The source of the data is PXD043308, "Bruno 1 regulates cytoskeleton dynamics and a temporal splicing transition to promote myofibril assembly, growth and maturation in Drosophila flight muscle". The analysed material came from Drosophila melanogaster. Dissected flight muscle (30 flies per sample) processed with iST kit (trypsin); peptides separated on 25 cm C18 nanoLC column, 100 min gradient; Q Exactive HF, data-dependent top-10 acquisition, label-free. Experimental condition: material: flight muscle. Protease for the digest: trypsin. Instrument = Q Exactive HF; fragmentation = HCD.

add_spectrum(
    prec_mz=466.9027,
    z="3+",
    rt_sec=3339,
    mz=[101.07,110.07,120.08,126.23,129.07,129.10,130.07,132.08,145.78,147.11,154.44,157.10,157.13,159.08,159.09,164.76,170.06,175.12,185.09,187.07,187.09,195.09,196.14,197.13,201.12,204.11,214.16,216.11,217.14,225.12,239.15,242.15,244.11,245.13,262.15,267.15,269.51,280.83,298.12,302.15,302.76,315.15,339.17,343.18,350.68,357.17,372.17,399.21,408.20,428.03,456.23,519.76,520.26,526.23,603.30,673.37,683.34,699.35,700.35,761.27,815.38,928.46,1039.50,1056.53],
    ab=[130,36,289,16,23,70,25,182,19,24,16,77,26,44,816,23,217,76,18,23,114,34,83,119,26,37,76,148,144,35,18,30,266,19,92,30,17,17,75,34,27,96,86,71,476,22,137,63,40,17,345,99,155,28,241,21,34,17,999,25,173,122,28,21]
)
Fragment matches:
175.12  y1 +R
262.15  y2 +S
399.21  y3 +H
456.23  y4 +G
603.30  y5 +F
302.15  y5^2+
700.35  y6 +P
350.68  y6^2+
815.38  y7 +D
408.20  y7^2+
928.46  y8 +I
1056.53  y9 +Q
157.10  b2 +VG
343.18  b3 +W
699.35  b6 +QID
245.13  y2-NH3
683.34  y6-NH3
1039.50  y9-NH3
519.76  y9-H2O^2+
520.26  y9-NH3^2+
129.10  a2
195.09  int(GH)
214.16  int(QI-CO)
216.11  int(GW-CO)
242.15  int(QI)
244.11  int(GW)
315.15  int(WQ)
357.17  int(QID)
372.17  int(GWQ)
101.07  immonium Q
110.07  immonium H
120.08  immonium F
159.09  immonium W
Interpretation: VGWQIDPFGHSR [0.99]
Modified residues: none
Elemental formula: C64H91N19O17
Calculated monoisotopic mass: 1397.6840 Da
Precursor mass error: +1.6 ppm
Matched intensity: 77%
Backbone bonds with an ion: 10 of 11
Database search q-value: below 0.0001